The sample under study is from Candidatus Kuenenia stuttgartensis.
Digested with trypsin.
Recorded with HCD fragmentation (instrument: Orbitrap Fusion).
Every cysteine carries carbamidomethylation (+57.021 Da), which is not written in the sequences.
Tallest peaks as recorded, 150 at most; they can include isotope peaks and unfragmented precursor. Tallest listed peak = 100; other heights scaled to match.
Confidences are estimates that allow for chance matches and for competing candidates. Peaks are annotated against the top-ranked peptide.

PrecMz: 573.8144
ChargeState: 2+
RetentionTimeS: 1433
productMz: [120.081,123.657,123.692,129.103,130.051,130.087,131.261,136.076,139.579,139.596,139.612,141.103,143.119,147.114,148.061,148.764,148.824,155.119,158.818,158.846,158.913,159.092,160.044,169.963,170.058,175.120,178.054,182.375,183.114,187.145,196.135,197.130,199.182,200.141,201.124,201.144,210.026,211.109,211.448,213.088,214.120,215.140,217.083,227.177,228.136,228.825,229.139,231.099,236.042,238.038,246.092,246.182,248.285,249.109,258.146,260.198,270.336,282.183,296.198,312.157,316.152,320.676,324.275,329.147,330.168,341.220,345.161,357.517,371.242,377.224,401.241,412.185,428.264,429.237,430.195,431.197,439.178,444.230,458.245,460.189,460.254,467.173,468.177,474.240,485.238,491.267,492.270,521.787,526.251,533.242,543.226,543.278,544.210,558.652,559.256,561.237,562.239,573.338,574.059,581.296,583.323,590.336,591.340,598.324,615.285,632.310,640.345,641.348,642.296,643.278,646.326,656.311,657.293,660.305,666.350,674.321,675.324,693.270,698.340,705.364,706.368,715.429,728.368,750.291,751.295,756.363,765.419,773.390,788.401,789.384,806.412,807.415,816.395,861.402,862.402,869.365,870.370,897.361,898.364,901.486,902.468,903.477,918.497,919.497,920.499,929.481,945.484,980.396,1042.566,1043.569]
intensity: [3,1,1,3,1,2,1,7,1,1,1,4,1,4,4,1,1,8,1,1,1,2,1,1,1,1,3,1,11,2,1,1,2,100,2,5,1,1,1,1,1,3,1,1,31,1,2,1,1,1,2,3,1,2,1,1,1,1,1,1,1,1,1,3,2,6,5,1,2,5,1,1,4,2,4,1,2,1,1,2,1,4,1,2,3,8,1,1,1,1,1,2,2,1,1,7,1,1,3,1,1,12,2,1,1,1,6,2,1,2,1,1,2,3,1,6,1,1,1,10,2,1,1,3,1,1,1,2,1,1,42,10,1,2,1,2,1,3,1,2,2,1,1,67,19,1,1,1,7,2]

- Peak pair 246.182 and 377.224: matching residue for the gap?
  gap=131.042; residue=methionine (M); residue mass=131.040

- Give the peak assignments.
  y1 = 147.114, y2 = 246.182, y3 = 377.224, y4 = 491.267, y5 = 590.336, y6 = 705.364, y7 = 806.412, y8 = 919.497, y8++ = 460.254, b2 = 228.136, b3 = 341.220, y1-H2O = 129.103, y1-NH3 = 130.087, y4-NH3 = 474.240, y7-H2O = 788.401, y7-NH3 = 789.384, y8-H2O = 901.486, y8-NH3 = 902.468, b2-NH3 = 211.109, a2 = 200.141, int. IT-CO = 187.145, int. IT-H2O = 197.130, int. II-CO = 199.182, int. VN = 214.120, int. IT = 215.140, int. TD = 217.083, int. II = 227.177, int. NM = 246.092, int. ITD-H2O = 312.157, int. TDV = 316.152, int. DVN = 329.147, int. ITD = 330.168, int. VNM = 345.161, int. ITDV = 429.237, int. TDVN = 430.195, int. VNMV = 444.230, int. DVNM = 460.189, a2 isotope = 201.144, b2 isotope = 229.139, int. TDVN isotope = 431.197, y4 isotope = 492.270, y5 isotope = 591.340, y6 isotope = 706.368, y7 isotope = 807.415, y8-NH3 isotope = 903.477, y8 isotope = 920.499

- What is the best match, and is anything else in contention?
  NIITDVNMVK (prob. 0.99)